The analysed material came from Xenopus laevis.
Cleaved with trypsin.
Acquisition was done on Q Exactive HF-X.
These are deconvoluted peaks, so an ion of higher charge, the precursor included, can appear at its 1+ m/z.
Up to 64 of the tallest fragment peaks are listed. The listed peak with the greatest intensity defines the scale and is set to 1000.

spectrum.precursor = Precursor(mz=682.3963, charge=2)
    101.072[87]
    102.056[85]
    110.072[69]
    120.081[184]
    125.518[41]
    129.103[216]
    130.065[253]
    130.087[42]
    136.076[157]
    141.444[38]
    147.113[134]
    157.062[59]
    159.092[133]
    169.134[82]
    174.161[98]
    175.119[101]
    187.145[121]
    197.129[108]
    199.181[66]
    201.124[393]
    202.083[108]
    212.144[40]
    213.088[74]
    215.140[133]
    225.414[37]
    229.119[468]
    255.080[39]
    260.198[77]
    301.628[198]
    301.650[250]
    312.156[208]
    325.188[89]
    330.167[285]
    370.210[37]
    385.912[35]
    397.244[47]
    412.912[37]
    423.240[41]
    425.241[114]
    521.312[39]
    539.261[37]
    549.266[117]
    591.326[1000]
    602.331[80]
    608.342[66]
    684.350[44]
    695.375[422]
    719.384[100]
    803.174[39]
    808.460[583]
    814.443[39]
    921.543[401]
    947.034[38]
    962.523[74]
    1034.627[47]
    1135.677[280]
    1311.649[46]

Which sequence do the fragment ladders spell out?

The uncharged mass of the precursor at m/z 682.3963 (2+) is 1362.778 Da.

y ladder, read from the C-terminal end, beginning with water plus a proton (19.018):
y1 147.113: +128.095 = K
y2 260.198: +113.085 = L/I
y4 521.312: +261.114 = a gap that fits F + N (order open)
y5 608.342: +87.030 = S
y6 695.375: +87.033 = S
y7 808.460: +113.085 = L/I
y8 921.543: +113.083 = L/I
y9 1034.627: +113.084 = L/I
y10 1135.677: +101.050 = T
Interval from the last y ion to the full peptide (MH+): 228.11 = a gap that fits D + L/I, or E + V, or M + P (order open)

The b series is read from the N-terminus and starts from a proton (1.007):
b2 229.119: +228.112 = a gap that fits D + L/I, or E + V, or M + P (order open)
b3 330.167: +101.048 = T

That gives [gap 228.112]TLLLSS[gap 261.114]LK; these steps do not settle the rest. Mass does not tell L from I, so L stands for either.

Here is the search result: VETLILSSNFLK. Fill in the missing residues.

228.112: VE, 228.111 by calculation
261.114: NF, 261.111 by calculation
Peptide mass: 1362.776 Da (calculated).

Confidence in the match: 99%
Peak assignments: {"y7": 808.460, "b2": 229.119, "y6": 695.375, "y8": 921.543, "a2": 201.124, "b3": 330.167, "y10": 1135.677, "y1-H2O": 129.103, "b3-H2O": 312.156, "imm(F)": 120.081, "y1": 147.113, "internal-TL": 215.140, "internal-TL-CO": 187.145, "b4-H2O": 425.241, "internal-SN": 202.083, "internal-TL-H2O": 197.129, "imm(E)": 102.056, "y2": 260.198, "y5": 608.342, "y9": 1034.627, "y1-NH3": 130.087, "y4": 521.312}